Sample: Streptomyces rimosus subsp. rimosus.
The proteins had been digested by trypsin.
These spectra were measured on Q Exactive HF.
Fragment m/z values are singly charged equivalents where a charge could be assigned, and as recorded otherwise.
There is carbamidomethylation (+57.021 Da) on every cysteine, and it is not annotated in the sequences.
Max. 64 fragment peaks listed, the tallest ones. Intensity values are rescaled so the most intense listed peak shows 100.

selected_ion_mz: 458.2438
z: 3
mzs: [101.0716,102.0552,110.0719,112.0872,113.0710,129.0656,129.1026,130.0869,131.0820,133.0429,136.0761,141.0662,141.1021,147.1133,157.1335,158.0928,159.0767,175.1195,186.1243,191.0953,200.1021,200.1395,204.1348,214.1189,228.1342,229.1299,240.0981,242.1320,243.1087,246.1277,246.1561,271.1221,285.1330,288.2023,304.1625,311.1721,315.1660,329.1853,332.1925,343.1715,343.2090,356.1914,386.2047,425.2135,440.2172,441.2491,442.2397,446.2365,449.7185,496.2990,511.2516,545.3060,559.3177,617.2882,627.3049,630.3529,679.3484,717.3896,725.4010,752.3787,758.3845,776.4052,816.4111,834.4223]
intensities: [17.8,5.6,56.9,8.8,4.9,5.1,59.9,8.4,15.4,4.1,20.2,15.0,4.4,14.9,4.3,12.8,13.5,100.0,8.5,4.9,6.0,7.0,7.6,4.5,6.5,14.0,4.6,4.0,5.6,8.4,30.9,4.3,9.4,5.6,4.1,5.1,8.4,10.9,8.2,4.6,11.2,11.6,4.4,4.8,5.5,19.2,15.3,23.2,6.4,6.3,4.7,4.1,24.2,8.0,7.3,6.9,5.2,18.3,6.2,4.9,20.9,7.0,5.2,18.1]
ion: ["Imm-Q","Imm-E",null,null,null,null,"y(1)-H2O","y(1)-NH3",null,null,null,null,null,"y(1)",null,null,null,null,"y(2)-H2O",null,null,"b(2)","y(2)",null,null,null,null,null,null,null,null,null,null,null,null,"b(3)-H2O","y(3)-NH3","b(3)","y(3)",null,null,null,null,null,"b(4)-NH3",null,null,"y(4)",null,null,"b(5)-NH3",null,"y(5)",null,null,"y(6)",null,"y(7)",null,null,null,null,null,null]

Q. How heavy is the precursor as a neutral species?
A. From (m/z − 1.00728) × 3 we get 1371.710 Da.

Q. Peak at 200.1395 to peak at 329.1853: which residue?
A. Taking the difference yields 129.0458, in agreement with glutamate (E), residue mass 129.0426.

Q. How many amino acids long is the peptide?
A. Its length is 13 residues.

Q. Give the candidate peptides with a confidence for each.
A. {"AKEQAQSALNQGK": 0.99}

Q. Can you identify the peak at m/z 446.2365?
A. m/z: 446.2365 | Ion: y(4) | Description: the last 4 residues (NQGK), charge 1+

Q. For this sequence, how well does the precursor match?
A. The m/z calculates to 458.2442, so the error is -0.8 ppm.